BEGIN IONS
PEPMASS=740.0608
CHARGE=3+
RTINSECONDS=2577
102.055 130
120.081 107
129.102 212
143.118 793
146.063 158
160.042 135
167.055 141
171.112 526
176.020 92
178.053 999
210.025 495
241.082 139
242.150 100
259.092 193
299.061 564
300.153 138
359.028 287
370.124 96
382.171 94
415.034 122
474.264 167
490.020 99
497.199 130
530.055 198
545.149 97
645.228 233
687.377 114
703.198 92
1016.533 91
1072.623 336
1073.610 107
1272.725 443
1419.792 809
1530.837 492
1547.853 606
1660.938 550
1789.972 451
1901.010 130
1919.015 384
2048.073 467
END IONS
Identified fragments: 474.264 y(5), 687.377 y(7) +NV, 1072.623 y(11), 1272.725 y(13) +SL, 1419.792 y(14) +F, 1547.853 y(15) +Q, 1660.938 y(16) +L, 1789.972 y(17) +E, 1919.015 y(18) +E, 2048.073 y(19) +E, 171.112 b(2) +GL, 300.153 b(3) +E, 1530.837 y(15)-NH3, 1901.010 y(18)-H2O, 143.118 a(2), 241.082 int(EE-H2O), 242.150 int(LQ), 259.092 int(EE), 102.055 E immonium, 120.081 F immonium
Best candidate: GLEEELQFSLGSKINVKVGGN, 99%
Molecular formula: C97H160N26O33; Precursor mass error: -1.6 ppm; Bond coverage: 10 of 20; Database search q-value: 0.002; Measured neutral mass: 2217.161 Da

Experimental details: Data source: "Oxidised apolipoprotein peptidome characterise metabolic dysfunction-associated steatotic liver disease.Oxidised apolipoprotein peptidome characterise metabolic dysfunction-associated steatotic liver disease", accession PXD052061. Sample: Homo sapiens. Sample conditions: material: serum. No digest: the peptides were measured without adding a protease. Source instrument: Q Exactive.